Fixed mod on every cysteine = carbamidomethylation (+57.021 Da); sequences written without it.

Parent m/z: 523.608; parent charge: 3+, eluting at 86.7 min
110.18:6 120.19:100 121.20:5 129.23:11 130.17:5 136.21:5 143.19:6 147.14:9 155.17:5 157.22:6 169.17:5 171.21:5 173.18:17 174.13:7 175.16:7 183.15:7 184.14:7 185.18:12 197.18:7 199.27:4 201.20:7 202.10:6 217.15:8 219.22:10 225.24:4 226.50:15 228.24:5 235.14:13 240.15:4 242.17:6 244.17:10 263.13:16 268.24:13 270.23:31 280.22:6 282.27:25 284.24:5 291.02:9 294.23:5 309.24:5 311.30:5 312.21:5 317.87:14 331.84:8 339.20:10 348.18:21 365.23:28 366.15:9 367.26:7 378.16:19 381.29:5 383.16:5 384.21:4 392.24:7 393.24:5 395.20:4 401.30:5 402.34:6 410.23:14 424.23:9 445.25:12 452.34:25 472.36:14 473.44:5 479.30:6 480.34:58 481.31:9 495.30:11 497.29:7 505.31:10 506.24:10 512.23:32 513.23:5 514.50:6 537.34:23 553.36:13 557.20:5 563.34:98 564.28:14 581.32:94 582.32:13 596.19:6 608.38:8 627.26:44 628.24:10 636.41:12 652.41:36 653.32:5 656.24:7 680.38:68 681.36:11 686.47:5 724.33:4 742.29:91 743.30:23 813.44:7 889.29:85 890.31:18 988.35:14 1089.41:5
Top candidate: RLPITVFDDFW(diox)K
Posterior probability: 90%
Modified residues: dioxidation on W11
Interpreted peaks: imm. F 120.19 | y1 147.14 | a2 242.17 | b2 270.23 | a3 339.20 | y2-NH3 348.18 | y2 365.23 | y2 13C 366.15 | y6²⁺ 445.25 | a4 452.34 | b4 480.34 | b4 13C 481.31 | y3 512.23 | y3 13C 513.23 | a5 553.36 | b5-H2O 563.34 | b5-H2O 13C 564.28 | b5 581.32 | b5 13C 582.32 | y4 627.26 | y4 13C 628.24 | b6 680.38 | b6 13C 681.36 | y5-H2O 724.33 | y5 742.29 | y5 13C 743.30 | y6 889.29 | y6 13C 890.31 | y7 988.35 | y8 1089.41

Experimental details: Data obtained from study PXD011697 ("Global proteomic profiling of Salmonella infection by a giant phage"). The sample analysed here came from Salmonella phage SPN3US. The sample: material: cells; medium: M9CA medium with glucose. The digesting enzyme was trypsin. Mass spectrometer used: Orbitrap Fusion Lumos. MS2 resolution: low (0.5 m/z tolerance).